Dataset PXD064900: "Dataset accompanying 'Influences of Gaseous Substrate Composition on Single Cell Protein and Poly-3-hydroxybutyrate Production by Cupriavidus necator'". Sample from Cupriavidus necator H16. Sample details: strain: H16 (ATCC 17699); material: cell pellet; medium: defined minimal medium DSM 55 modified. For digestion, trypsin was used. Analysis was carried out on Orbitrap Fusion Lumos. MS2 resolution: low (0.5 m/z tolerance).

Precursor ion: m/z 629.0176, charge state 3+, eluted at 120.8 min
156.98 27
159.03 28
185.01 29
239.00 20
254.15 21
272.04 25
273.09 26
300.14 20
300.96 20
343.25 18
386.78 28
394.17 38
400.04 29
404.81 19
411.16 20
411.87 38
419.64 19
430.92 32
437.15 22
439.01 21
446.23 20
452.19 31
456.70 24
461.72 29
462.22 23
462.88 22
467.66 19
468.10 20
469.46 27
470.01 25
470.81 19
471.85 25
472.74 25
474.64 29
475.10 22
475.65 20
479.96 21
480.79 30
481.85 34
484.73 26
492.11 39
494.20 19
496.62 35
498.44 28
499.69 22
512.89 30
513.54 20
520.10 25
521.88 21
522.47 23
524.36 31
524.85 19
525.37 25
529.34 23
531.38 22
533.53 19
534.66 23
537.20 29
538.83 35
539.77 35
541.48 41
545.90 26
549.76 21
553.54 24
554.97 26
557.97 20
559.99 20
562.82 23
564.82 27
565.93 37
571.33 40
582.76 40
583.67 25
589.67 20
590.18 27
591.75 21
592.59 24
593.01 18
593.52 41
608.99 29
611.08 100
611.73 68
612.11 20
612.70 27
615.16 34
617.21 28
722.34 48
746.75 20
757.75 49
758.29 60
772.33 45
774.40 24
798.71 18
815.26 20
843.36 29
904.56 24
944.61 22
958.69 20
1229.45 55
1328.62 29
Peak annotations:
* 185.01 = b2
* 254.15 = b3-H2O
* 272.04 = b3
* 521.88 = b11^2
* 529.34 = y10^2 or a6
* 538.83 = y16^3
* 615.16 = y12^2
* 722.34 = y14^2
* 758.29 = y15^2
* 772.33 = y7
* 843.36 = y8
* 1229.45 = y12
* 1328.62 = y13
Rank 1: LASVADVGDTIAGVKEALR
Match probability: 98%
Alternatives: none close
Modified residues: none | Share of listed intensity explained: 16% | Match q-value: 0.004